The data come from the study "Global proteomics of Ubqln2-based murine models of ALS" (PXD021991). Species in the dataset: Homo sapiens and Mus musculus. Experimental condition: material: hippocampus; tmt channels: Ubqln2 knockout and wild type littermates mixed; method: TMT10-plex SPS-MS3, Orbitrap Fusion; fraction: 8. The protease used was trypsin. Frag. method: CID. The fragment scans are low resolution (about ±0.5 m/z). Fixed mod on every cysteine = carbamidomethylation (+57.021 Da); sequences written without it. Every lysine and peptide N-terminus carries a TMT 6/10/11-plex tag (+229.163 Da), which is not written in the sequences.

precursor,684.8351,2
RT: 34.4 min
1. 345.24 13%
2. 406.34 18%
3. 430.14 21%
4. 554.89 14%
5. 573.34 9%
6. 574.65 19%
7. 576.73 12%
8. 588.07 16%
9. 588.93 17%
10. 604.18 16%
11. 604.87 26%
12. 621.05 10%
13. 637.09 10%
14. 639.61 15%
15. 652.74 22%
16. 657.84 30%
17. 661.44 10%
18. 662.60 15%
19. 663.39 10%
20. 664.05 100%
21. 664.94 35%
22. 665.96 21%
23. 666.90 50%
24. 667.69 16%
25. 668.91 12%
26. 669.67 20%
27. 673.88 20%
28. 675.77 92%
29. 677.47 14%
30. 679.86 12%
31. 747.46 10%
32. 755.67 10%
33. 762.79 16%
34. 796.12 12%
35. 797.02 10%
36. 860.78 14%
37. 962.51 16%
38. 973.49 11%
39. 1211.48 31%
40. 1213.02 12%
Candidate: DVESSLSSCR [0.90]
Modifications: only the fixed ones; Chemical formula: C51[13C]4H94N15[15N]O22S; Precursor error: +0.2 ppm; Explained intensity: 16%
Fragment assignments:
1. 345.24 13% b1
2. 406.34 18% ?
3. 430.14 21% ?
4. 554.89 14% ?
5. 573.34 9% b3
6. 574.65 19% ?
7. 576.73 12% ?
8. 588.07 16% ?
9. 588.93 17% ?
10. 604.18 16% ?
11. 604.87 26% ?
12. 621.05 10% ?
13. 637.09 10% ?
14. 639.61 15% ?
15. 652.74 22% ?
16. 657.84 30% ?
17. 661.44 10% ?
18. 662.60 15% ?
19. 663.39 10% ?
20. 664.05 100% ?
21. 664.94 35% ?
22. 665.96 21% ?
23. 666.90 50% ?
24. 667.69 16% ?
25. 668.91 12% ?
26. 669.67 20% ?
27. 673.88 20% ?
28. 675.77 92% p-H2O++
29. 677.47 14% ?
30. 679.86 12% ?
31. 747.46 10% b5
32. 755.67 10% ?
33. 762.79 16% ?
34. 796.12 12% y7
35. 797.02 10% ?
36. 860.78 14% ?
37. 962.51 16% ?
38. 973.49 11% ?
39. 1211.48 31% ?
40. 1213.02 12% ?